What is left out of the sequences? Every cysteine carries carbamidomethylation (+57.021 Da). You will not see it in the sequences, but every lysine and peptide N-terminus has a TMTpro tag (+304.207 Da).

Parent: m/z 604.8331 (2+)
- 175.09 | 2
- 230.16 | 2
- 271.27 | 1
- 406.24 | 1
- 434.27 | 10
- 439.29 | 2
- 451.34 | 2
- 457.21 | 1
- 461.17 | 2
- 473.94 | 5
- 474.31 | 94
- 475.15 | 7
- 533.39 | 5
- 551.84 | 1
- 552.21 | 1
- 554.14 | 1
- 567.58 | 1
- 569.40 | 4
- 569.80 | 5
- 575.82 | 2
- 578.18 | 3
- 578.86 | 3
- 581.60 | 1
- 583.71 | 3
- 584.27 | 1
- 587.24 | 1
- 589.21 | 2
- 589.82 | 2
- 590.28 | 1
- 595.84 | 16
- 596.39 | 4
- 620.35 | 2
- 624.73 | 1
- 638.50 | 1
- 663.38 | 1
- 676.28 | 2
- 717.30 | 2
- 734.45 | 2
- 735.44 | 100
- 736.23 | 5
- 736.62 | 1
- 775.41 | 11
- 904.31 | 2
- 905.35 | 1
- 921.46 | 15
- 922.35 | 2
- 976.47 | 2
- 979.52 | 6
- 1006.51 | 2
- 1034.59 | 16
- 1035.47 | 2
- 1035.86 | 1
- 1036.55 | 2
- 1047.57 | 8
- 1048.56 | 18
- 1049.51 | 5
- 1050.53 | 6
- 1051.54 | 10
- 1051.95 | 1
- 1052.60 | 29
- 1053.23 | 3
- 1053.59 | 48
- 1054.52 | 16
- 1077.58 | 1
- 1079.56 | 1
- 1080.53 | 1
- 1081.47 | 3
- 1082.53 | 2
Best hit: EVSDWLR
Confidence in the match: fair, 65%
Close rivals: EVSDWIR (speculative, 30%)
The I/L forms fit the peaks equally well.
Measured neutral mass: 1207.652 Da
Peak identities under the best match: 175.09 [y1], 434.27 [b1], 474.31 [y3], 475.15 [y3 isotope], 533.39 [b2], 595.84 [prec-18(2+)], 620.35 [b3], 676.28 [y5], 735.44 [b4], 775.41 [y6], 921.46 [b5], 922.35 [b5 isotope], 1034.59 [b6], 1035.47 [b6 isotope]

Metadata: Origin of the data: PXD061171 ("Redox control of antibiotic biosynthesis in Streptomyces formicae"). Sample species: Streptomyces formicae. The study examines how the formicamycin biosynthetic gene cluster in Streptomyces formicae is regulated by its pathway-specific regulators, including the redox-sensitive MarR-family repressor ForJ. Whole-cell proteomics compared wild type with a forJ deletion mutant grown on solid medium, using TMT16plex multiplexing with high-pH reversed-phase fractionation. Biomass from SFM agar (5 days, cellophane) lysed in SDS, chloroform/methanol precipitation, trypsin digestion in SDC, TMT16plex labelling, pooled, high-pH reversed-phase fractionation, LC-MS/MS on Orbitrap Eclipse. Sample conditions: material: whole-cell biomass; medium: SFM agar; time: 5 days growth. Digestion: trypsin. MS/MS on Orbitrap Eclipse, fragmentation by CID. Fragment masses are of low resolution, good to about 0.5 m/z.